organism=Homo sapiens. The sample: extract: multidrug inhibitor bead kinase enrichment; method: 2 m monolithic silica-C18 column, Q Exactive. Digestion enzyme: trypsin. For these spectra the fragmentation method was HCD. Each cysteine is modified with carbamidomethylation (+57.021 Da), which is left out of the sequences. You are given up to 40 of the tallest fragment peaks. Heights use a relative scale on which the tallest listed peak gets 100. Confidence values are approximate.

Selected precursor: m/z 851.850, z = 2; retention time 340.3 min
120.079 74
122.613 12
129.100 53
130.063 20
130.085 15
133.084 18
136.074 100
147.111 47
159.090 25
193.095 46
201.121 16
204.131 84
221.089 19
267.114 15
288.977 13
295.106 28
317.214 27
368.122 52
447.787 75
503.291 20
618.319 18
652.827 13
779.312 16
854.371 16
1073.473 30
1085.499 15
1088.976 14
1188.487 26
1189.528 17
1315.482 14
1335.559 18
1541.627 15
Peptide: GYM[Oxidation]FDYEYDWIGK (confidence 99%)
Chemical formula: C81H103N15O24S
Backbone bonds with an ion: 8 of 12
Protein: Casein kinase I isoform gamma-3 (CSNK1G3, Q9Y6M4)
Residues: 316-328
Species: Homo sapiens
Neutral mass: 1701.685 Da
Residues the ladder does not order: G1-Y2, F4-D5, Y6-Y8
Fragment annotation:
120.079 74 <F immonium>
122.613 12 <n/a>
129.100 53 <y1-H2O>
130.063 20 <n/a>
130.085 15 <y1-NH3>
133.084 18 <n/a>
136.074 100 <Y immonium>
147.111 47 <y1>
159.090 25 <W immonium>
193.095 46 <a2>
201.121 16 <n/a>
204.131 84 <y2>
221.089 19 <b2>
267.114 15 <internal M[Oxidation]F-CO>
288.977 13 <n/a>
295.106 28 <internal M[Oxidation]F>
317.214 27 <y3>
368.122 52 <b3>
447.787 75 <n/a>
503.291 20 <y4>
618.319 18 <y5>
652.827 13 <n/a>
779.312 16 <n/a>
854.371 16 <n/a>
1073.473 30 <y8>
1085.499 15 <n/a>
1088.976 14 <n/a>
1188.487 26 <n/a>
1189.528 17 <n/a>
1315.482 14 <n/a>
1335.559 18 <y10>
1541.627 15 <n/a>